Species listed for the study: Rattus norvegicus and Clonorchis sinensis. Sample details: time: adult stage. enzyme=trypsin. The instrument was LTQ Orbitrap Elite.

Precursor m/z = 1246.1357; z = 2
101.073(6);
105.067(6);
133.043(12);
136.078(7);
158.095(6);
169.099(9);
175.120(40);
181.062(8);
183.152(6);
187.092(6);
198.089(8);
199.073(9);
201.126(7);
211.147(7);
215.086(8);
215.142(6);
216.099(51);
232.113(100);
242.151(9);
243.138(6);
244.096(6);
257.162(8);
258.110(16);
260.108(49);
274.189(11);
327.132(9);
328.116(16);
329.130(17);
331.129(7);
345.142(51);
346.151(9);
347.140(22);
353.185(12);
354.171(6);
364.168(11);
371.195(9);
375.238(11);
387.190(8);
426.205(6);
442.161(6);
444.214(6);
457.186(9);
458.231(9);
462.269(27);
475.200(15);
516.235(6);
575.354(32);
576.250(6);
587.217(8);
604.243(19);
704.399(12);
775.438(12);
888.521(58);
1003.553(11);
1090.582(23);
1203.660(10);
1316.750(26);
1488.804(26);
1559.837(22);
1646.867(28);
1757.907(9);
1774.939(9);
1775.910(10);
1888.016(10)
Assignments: 175.120 = y1 | 274.189 = y2 | 375.238 = y3 | 462.269 = y4 | 575.354 = y5 | 704.399 = y6 | 775.438 = y7 | 888.521 = y8 | 1003.553 = y9 | 1090.582 = y10 | 1203.660 = y11 | 1316.750 = y12 | 1488.804 = y14 | 1559.837 = y15 | 1646.867 = y16 | 1774.939 = y17 | 1888.016 = y18 | 260.108 = b2 | 347.140 = b3 | 475.200 = b4 | 604.243 = b5 | 158.095 = y1-17 | 257.162 = y2-17 | 1757.907 = y17-17 | 329.130 = b3-18 | 457.186 = b4-18 | 587.217 = b5-17 | 133.043 = a1 | 232.113 = a2 | 576.250 = a5 | 198.089 = int. SQ-18 | 201.126 = int. LS | 216.099 = int. SQ | 242.151 = int. LQ | 244.096 = int. AGD | 258.110 = int. QE | 327.132 = int. SQE-18 | 331.129 = int. SAGD | 345.142 = int. SQE | 353.185 = int. QEL-18 | 371.195 = int. QEL | 387.190 = int. SDLA | 444.214 = int. VSQE | 458.231 = int. SQEL | 101.073 = imm Q
Proposed sequence: C[Carbamidomethyl]VSQELQSAGDLLSDLAEISTVR
Estimated probability: 0.99
Formula: C103H175N29O40S
Precursor error: +11.9 ppm
Bonds covered: 20 of 22
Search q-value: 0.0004
Measured neutral mass: 2490.257 Da